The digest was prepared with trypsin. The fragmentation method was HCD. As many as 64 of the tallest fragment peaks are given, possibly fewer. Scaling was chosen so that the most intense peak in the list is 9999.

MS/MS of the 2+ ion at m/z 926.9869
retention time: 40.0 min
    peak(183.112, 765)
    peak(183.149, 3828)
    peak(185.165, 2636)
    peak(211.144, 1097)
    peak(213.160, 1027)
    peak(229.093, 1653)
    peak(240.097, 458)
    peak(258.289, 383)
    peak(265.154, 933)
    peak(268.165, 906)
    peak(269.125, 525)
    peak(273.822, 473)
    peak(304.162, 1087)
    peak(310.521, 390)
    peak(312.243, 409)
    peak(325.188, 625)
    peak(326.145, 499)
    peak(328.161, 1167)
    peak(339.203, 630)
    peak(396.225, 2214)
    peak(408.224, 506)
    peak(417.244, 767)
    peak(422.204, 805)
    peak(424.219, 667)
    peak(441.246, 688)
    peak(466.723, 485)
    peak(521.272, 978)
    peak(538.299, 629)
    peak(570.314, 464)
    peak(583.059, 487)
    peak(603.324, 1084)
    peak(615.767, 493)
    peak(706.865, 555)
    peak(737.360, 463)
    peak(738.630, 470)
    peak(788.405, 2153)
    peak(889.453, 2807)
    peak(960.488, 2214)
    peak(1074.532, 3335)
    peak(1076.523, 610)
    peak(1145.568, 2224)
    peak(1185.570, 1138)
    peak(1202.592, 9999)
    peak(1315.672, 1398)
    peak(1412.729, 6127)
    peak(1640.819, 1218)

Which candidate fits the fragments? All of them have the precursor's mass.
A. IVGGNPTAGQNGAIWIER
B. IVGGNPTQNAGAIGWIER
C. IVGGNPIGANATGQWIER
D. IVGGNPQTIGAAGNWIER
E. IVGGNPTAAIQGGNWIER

C = IVGGNPIGANATGQWIER. The b and y ions that match come to 10 for A, 10 for B, 16 for C, 10 for D and 10 for E.

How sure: 0.99
Interpreted peaks: 183.149 (internal-PI-CO) | 185.165 (a2) | 211.144 (internal-PI) | 213.160 (b2) | 229.093 (internal-GGN) | 268.165 (internal-PIG) | 269.125 (internal-GNP) | 304.162 (y2) | 325.188 (internal-NPI) | 326.145 (internal-GGNP) | 328.161 (internal-VGGN) | 339.203 (internal-PIGA) | 417.244 (y3) | 424.219 (b5-NH3) | 441.246 (b5) | 521.272 (b6-NH3) | 538.299 (b6) | 603.324 (y4) | 706.865 (y13(2+)) | 788.405 (y6) | 889.453 (y7) | 960.488 (y8) | 1074.532 (y9) | 1145.568 (y10) | 1185.570 (y11-NH3) | 1202.592 (y11) | 1315.672 (y12) | 1412.729 (y13) | 1640.819 (y16)